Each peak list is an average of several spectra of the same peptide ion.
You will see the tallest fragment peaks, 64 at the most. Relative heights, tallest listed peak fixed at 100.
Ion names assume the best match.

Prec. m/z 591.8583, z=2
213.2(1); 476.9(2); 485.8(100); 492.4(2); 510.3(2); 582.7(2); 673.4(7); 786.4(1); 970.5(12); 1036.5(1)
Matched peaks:
y6: 673.4
y7: 786.4
y9: 970.5
y9^2: 485.8
b2: 213.2
b5: 510.3
b10: 1036.5
b5-H2O: 492.4
parent-H2O^2: 582.7
Best hit: VLPSIGNEILK
Assignment confidence: highly likely, 90%
Next best: n/a
Chemical formula: C54H95N13O16 | Backbone bonds with an ion: 4 of 10 | Organism: Schizosaccharomyces pombe | Residues whose order the peaks leave open: V1-L2, P3-S4, G6-L10

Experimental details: Origin (species): Schizosaccharomyces pombe. Method used for fragmentation: CID. Fragment masses are of low resolution, good to about 0.5 m/z.